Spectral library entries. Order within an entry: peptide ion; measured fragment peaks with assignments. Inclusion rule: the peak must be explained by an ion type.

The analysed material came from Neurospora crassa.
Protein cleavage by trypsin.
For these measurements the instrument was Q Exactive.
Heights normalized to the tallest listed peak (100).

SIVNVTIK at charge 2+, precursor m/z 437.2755
129.102 12 y(1)-H2O
130.086 6 y(1)-NH3
147.113 11 y(1)
173.128 100 a(2)
183.113 2 b(2)-H2O
185.165 11 internal-IV-CO
186.124 2 internal-VN-CO
187.143 7 internal-TI-CO
197.128 2 internal-TI-H2O
201.123 26 b(2)
213.160 3 internal-IV
214.119 13 internal-VN
215.139 6 internal-TI
260.196 5 y(2)
297.156 5 internal-NVT-H2O
300.192 2 b(3)
313.187 5 internal-VNV
315.166 5 internal-NVT
361.245 7 y(3)
396.222 8 b(4)-H2O
414.233 5 b(4)
428.252 1 internal-NVTI
460.311 3 y(4)
574.354 8 y(5)
673.424 14 y(6)
Reliability: 99%

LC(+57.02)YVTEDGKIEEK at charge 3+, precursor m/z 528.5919
102.055 4 imm. E
129.102 73 y(1)-H2O
130.086 34 y(1)-NH3
133.043 14 imm. C(cam)
136.076 100 imm. Y
147.113 43 y(1)
203.102 11 y(3)++
246.126 9 a(2)
258.144 16 y(2)-H2O
274.122 22 b(2)
276.155 13 y(2)
352.199 4 y(6)++
387.187 11 y(3)-H2O
405.198 8 y(3)
423.171 4 internal-C(+57.02)YV
518.278 15 y(4)
524.758 8 y(9)++
703.404 17 y(6)
818.421 17 y(7)
947.460 13 y(8)
1048.521 28 y(9)
1147.574 9 y(10)
Reliability: 99%

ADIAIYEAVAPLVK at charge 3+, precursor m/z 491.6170
102.055 29 imm. E
129.102 19 y(1)-H2O
130.086 14 y(1)-NH3
136.076 100 imm. Y
147.113 20 y(1)
159.076 12 a(2)
187.071 15 b(2)
228.170 7 y(2)-H2O
228.662 10 y(4)++
246.181 29 y(2)
282.146 6 b(3)-H2O
282.181 18 internal-APL
300.155 64 b(3)
310.212 23 internal-PLV
343.196 8 a(4)
348.193 13 internal-AIY
353.182 7 b(4)-H2O
359.264 8 y(3)
364.151 12 internal-YEA
371.192 51 b(4)
381.250 17 internal-VAPL
456.320 81 y(4)
484.273 6 b(5)
527.355 46 y(5)
626.424 20 y(6)
697.458 28 y(7)
826.499 14 y(8)
Reliability: 99%

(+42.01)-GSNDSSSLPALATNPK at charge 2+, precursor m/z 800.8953
100.040 6 b(1)
129.102 22 y(1)-H2O
130.086 5 y(1)-NH3
147.113 15 y(1)
169.097 12 internal-PA
173.128 6 internal-SL-CO
184.072 6 internal-SN-H2O
187.072 10 b(2)
201.123 6 internal-SL
202.082 17 internal-SN
226.156 7 y(2)-H2O
230.077 13 internal-ND
244.166 39 y(2)
282.181 15 internal-LPA
283.103 25 b(3)-H2O
301.115 12 b(3)
317.109 19 internal-SND
341.182 14 y(3)-NH3
353.219 13 internal-PALA
358.209 20 y(3)
398.131 23 b(4)-H2O
399.116 8 b(4)-NH3
416.140 45 b(4)
459.257 19 y(4)
475.177 6 a(5)
485.161 13 b(5)-H2O
486.149 17 b(5)-NH3
503.173 48 b(5)
530.293 27 y(5)
568.308 15 internal-PALATN
643.379 12 y(6)
811.467 100 y(8)
924.550 11 y(9)
1011.579 13 y(10)
1098.606 10 y(11)
Reliability: 99%

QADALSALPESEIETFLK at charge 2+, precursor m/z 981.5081
101.071 29 a(1)
120.081 69 imm. F
129.102 58 y(1)-H2O
147.113 33 y(1)
172.107 20 a(2)
183.076 19 b(2)-NH3
200.102 36 b(2)
258.108 35 internal-ADA
260.197 18 y(2)
297.120 30 b(3)-H2O
298.103 59 b(3)-NH3
314.135 19 internal-PES
315.130 49 b(3)
343.197 18 internal-ALSA
368.156 35 b(4)-H2O
369.138 66 b(4)-NH3
386.165 41 b(4)
443.177 40 internal-PESE
482.220 24 b(5)-NH3
508.315 39 y(4)
556.260 27 internal-PESEI
637.361 25 y(5)
639.305 19 b(7)-H2O
685.308 25 internal-PESEIE
1192.607 100 y(10)
1305.673 18 y(11)
Reliability: 99%

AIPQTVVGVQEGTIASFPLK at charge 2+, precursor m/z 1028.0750
101.071 18 imm. Q
120.081 52 imm. F
129.102 57 y(1)-H2O
130.087 21 y(1)-NH3
147.113 46 y(1)
157.133 25 a(2)
260.197 21 y(2)
357.249 100 y(3)
504.322 27 y(4)
591.353 32 y(5)
592.348 25 b(6)-H2O
662.388 33 y(6)
933.537 29 y(9)
1062.585 19 y(10)
1190.652 24 y(11)
1346.730 50 y(13)
1445.805 35 y(14)
Reliability: 99%